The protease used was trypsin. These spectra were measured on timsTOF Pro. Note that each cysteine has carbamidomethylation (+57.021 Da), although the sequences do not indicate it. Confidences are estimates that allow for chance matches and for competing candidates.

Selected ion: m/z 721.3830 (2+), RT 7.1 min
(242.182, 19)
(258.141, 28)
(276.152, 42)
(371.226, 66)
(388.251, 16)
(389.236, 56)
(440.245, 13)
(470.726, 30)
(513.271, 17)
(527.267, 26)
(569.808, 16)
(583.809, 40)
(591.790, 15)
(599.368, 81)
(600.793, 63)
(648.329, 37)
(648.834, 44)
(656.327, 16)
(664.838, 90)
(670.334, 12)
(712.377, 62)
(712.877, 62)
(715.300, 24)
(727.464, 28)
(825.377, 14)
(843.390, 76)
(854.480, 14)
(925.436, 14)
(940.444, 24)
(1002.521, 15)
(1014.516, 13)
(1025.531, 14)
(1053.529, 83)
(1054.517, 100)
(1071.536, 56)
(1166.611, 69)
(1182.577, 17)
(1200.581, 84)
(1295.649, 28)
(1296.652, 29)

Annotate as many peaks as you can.
mz,ion
389.236,y3+ +EIK
599.368,y5+ +PI
258.141,b2+ +EK
843.390,b7+
940.444,b8+ +P
470.726,b8++
1053.529,b9+ +I
527.267,b9++
1182.577,b10+ +E
591.790,b10++
1295.649,b11+ +I
648.329,b11++
242.182,y2-H2O+
371.226,y3-H2O+
1166.611,y10-H2O+
583.809,y10-H2O++
825.377,b7-H2O+
1025.531,a9+
712.377,precursor-H2O++
712.877,precursor-NH3++
648.834,b11++ iso1
1296.652,b11+ iso1

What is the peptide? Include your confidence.
EKYDGHLPIEIK (95%)